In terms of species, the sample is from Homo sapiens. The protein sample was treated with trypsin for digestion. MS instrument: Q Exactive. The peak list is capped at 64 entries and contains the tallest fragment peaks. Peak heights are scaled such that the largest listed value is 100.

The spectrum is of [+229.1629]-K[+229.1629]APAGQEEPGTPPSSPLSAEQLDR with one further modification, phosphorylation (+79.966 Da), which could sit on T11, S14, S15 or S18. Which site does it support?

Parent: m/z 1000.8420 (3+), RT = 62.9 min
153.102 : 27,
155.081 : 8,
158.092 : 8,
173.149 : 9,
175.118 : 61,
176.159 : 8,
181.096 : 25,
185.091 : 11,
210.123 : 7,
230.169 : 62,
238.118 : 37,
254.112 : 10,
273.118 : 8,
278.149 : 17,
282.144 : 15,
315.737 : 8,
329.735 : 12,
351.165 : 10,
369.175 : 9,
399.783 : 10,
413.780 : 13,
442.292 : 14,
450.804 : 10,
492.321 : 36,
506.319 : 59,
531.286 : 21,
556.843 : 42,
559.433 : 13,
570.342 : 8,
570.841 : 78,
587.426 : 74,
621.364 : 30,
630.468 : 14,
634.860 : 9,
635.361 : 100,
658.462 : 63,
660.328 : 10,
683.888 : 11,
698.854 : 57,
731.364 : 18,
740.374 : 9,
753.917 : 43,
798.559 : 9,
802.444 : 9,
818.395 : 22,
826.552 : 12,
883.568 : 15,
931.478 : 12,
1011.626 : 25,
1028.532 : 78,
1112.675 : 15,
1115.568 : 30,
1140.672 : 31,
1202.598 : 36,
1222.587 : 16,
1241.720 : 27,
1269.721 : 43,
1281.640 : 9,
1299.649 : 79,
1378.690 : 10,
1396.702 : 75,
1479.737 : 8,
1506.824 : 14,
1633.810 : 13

Looking at y13++ at 698.854, y11+ at 1202.598 and y13+ at 1396.702, the match is with T11, not with S14. Ion(s) y13++ at 698.854, y11+ at 1202.598 and y13+ at 1396.702: match for T11, no match for S15. For y13++ at 698.854, y9+ at 1028.532 and y13+ at 1396.702, T11 gives a match and placement on S18 gives none. The peptide is [+229.1629]-K[+229.1629]APAGQEEPGT[+79.9663]PPSSPLSAEQLDR; the site is T11.

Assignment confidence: 0.99
Marked peaks: 175.118: y1+; 531.286: y4+; 660.328: y5+; 731.364: y6+; 818.395: y7+; 931.478: y8+; 1028.532: y9+; 1115.568: y10+; 1202.598: y11+; 1299.649: y12+; 1396.702: y13+; 698.854: y13++; 587.426: b1+; 658.462: b2+; 329.735: b2++; 826.552: b4+; 413.780: b4++; 883.568: b5+; 442.292: b5++; 1011.626: b6+; 506.319: b6++; 1140.672: b7+; 570.841: b7++; 1269.721: b8+; 635.361: b8++; 683.888: b9++; 158.092: y1-NH3+; 273.118: y2-NH3+; 1281.640: y12-H2O+; 1378.690: y13-H2O+; 1479.737: y14-H3PO4+; 740.374: y14-H3PO4++; 1633.810: y16-H3PO4+; 1506.824: b11-H3PO4+; 753.917: b11-H3PO4++; 802.444: b12-H3PO4++; 559.433: a1+; 630.468: a2+; 798.559: a4+; 1112.675: a7+; 1241.720: a8+; 155.081: internal-PG; 185.091: internal-PS; 282.144: internal-PPS; 369.175: internal-PPSS; 230.169: whole tag